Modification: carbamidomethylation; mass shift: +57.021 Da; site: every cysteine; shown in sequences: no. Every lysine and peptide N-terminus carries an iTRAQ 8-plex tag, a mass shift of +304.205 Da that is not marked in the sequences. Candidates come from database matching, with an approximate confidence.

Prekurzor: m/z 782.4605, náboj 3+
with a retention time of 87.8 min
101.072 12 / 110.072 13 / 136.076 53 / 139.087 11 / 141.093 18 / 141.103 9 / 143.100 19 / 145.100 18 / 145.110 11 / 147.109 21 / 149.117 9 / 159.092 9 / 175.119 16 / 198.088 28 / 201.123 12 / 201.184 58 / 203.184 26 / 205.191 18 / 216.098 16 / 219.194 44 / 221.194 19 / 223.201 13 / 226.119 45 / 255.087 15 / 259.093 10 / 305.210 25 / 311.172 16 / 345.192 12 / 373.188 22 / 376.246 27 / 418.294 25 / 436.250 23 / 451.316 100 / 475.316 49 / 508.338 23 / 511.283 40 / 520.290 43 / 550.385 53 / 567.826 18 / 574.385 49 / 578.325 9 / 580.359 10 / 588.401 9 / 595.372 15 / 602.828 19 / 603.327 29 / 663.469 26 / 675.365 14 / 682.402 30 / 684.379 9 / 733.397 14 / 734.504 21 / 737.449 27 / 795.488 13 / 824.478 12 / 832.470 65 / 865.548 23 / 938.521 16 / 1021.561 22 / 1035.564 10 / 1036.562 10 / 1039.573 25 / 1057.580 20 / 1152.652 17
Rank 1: AVVYSNTIQSIMAIVK
Estimated confidence: 99%
PTMs: only the fixed ones
Formula: C92[13C]14H181N25[15N]2O29S
Explained intensity: 37%
Backbone bonds with an ion: 13 of 15
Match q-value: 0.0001
Source protein: Guanine nucleotide-binding protein G(i) subunit alpha-2 (GNAI2, P04899)
Organism: Homo sapiens
Order not fixed by the main ion series: Q9-I11
Matched peaks: [(451.316, "y1"), (550.385, "y2"), (663.469, "y3"), (734.504, "y4"), (865.548, "y5"), (376.246, "b1"), (475.316, "b2"), (574.385, "b3"), (737.449, "b4"), (824.478, "b5"), (938.521, "b6"), (1039.573, "b7"), (1152.652, "b8"), (1021.561, "b7-H2O"), (101.072, "immonium Q"), (136.076, "immonium Y"), (305.210, "cleaved tag")]

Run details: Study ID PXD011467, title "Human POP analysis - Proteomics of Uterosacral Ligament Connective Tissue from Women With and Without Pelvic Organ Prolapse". Taxon: Homo sapiens. Sample details: material: uterosacral ligament connective tissue. Proteolysis was carried out with trypsin. Measured on Q Exactive.